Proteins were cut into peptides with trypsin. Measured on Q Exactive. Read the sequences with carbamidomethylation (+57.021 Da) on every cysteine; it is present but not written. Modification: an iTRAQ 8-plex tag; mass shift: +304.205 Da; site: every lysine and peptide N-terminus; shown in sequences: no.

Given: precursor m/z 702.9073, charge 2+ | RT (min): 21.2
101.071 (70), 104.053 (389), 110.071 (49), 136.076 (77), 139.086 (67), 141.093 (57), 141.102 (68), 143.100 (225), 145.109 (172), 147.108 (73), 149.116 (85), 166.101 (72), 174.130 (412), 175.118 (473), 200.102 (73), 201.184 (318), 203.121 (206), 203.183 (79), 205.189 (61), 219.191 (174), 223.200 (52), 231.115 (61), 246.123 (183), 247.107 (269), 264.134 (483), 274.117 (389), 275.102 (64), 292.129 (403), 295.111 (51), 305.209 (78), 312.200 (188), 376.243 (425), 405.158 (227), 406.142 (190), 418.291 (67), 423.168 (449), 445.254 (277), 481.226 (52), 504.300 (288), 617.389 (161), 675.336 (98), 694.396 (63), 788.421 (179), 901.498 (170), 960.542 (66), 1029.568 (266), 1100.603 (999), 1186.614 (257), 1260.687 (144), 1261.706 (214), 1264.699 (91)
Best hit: AQIITEAQAR (very high, 99%)
Modified residues: only the fixed ones
Precursor mass error: -2.8 ppm
Matched intensity: 26%
Cleavages seen: 6 of 9
Source protein: Signal transducer and activator of transcription (STAT6, A0A345BSX0)
Measured neutral mass: 1403.800 Da
Order not fixed by the main ion series: T5-E6, A7-A9
What each peak is: 101.071 (immonium Q); 175.118 (y1); 305.209 (cleaved tag); 376.243 (b1); 445.254 (y4); 504.300 (b2); 617.389 (b3); 675.336 (y6); 694.396 (prec-17^2+); 788.421 (y7); 901.498 (y8); 960.542 (b6); 1029.568 (y9)